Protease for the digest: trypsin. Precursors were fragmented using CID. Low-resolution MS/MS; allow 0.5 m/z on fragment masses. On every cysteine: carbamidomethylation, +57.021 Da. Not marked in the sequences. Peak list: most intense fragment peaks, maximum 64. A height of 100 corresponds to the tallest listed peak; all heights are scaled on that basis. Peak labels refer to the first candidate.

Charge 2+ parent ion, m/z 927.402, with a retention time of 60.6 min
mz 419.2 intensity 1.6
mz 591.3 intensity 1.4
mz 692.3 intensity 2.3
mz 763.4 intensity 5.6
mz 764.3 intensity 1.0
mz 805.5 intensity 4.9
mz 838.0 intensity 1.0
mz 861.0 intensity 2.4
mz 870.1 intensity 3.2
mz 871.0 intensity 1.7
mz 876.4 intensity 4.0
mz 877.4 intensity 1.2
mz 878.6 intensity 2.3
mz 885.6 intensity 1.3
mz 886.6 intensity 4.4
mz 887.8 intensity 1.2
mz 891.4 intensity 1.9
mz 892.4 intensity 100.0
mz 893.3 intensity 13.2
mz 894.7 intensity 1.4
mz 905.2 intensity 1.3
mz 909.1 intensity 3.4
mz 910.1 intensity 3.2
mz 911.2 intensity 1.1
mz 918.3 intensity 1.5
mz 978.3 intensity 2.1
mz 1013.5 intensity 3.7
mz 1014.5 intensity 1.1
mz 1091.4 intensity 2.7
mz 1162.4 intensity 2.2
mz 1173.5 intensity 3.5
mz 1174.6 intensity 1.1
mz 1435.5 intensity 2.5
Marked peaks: 419.2 [y_3 +MLR], 591.3 [y_5 +GD], 692.3 [y_6 +T], 763.4 [y_7 +A], 876.4 [y_8 +L], 1013.5 [y_9 +H], 1173.5 [y_10 +C], 805.5 [y_13++ +YCL], 870.1 [y_14++ +E], 978.3 [b_7], 1091.4 [b_8 +L], 1162.4 [b_9 +A], 1435.5 [b_12 +TGD], 861.0 [y_14-H2O++], 764.3 [y_7 13C], 877.4 [y_8 13C], 1014.5 [y_9 13C], 1174.6 [y_10 13C]
Sequence: DEYCLCHLATGDMLR
Estimated probability: 0.99
Next best: none found
Elemental formula: C76H120N22O26S3; Calculated monoisotopic mass: 1852.7906 Da; Matched intensity: 25%; Cleavages seen: 9 of 14; Neutral mass: 1852.789 Da; Order taken from the database: Y3-L5, G11-D12, M13-R15